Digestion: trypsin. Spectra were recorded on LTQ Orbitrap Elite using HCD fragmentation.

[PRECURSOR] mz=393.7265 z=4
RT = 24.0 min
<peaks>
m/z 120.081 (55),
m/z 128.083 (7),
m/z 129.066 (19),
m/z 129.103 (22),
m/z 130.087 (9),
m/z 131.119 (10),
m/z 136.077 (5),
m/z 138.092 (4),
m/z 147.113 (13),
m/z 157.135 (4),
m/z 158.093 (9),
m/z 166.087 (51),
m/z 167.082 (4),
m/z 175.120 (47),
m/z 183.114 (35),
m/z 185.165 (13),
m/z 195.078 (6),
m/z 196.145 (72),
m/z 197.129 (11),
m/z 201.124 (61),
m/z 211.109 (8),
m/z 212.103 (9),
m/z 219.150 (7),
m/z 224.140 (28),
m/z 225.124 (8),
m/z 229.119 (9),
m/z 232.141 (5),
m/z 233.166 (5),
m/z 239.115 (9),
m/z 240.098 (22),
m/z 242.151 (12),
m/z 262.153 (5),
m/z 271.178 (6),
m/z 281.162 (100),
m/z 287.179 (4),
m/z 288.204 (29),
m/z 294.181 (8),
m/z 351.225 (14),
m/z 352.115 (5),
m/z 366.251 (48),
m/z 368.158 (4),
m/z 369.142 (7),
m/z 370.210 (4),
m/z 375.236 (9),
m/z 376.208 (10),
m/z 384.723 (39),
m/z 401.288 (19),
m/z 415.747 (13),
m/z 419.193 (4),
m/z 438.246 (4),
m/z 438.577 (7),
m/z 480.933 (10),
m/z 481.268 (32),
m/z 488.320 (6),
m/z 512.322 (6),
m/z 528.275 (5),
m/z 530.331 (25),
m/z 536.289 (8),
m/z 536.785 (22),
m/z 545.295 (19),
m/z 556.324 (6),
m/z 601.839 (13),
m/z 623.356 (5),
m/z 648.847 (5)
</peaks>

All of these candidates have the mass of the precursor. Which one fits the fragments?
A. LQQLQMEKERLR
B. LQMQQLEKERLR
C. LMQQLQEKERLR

Choose A, LQQLQMEKERLR. Series b and y, matched ions: 10 for A, 6 for B and 5 for C.

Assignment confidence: 0.90
Explained peaks: 175.120 = y1, 481.268 = y7²⁺, 288.204 = y2, 224.140 = b2-H2O, 536.785 = y8-NH3²⁺, 545.295 = y8²⁺, 351.225 = y5²⁺, 601.839 = y9²⁺, 415.747 = y6²⁺, 242.151 = b2, 158.093 = y1-NH3, 536.289 = y8-H2O²⁺, 225.124 = b2-NH3, 271.178 = y2-NH3, 556.324 = y4-NH3, 287.179 = y4²⁺, 370.210 = b3